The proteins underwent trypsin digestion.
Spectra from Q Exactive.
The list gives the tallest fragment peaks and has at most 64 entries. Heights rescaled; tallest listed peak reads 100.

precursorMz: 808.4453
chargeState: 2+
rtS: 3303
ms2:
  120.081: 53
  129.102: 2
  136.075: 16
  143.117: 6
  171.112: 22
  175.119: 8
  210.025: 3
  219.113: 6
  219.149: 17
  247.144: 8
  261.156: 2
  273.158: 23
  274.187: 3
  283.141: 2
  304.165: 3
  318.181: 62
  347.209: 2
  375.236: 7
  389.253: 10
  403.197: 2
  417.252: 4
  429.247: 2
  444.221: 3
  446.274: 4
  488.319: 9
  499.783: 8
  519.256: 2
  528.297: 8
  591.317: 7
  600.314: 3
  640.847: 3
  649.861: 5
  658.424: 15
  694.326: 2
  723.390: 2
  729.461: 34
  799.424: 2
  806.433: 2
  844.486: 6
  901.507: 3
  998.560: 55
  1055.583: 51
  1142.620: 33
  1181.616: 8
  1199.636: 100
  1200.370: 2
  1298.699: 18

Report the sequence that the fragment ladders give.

The precursor, m/z 808.4453 with charge state 2+, has neutral mass 1614.876 Da.

y ladder as read from the C-terminus, with water plus a proton (19.018) as the base:
y1 175.119: +156.101 = R
y2 274.187: +99.068 = V
y3 375.236: +101.049 = T
y4 488.319: +113.083 = L/I
y6 658.424: +170.105 = maybe A + V, or G + L/I; order not shown
y7 729.461: +71.037 = A
y8 844.486: +115.025 = D
y9 901.507: +57.021 = G
y10 998.560: +97.053 = P
y11 1055.583: +57.023 = G
y12 1142.620: +87.037 = S
y13 1199.636: +57.016 = G
y14 1298.699: +99.063 = V
Delta mass, final y ion to intact peptide (MH+): 317.18 = an open gap

The b ladder begins at 1.007 (a proton) and is read from the N-terminus:
b2 171.112: +170.105 = maybe A + V, or G + L/I; order not shown
b3 318.181: +147.069 = F
b4 417.252: +99.071 = V

These steps get as far as <170.105>FVGSGPGDA<170.105>LTVR, leaving the gaps open. Read L as L or I.

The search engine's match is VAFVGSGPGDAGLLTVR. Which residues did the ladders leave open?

170.105 = VA (calculated 170.106)
170.105 = GL (calculated 170.106)
The whole peptide comes to 1614.873 Da, against 1614.876 measured.

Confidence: very strong
Peaks accounted for:
120.081 → imm. F
143.117 → a2
171.112 → b2
175.119 → y1
219.113 → AF internal
219.149 → FV-CO internal
247.144 → FV internal
274.187 → y2
304.165 → FVG internal
318.181 → b3
375.236 → y3
389.253 → a4
417.252 → b4
488.319 → y4
499.783 → y10++
528.297 → y11++
591.317 → y13-H2O++
640.847 → y14-H2O++
649.861 → y14++
658.424 → y6
723.390 → y15++
729.461 → y7
844.486 → y8
901.507 → y9
998.560 → y10
1055.583 → y11
1142.620 → y12
1181.616 → y13-H2O
1199.636 → y13
1298.699 → y14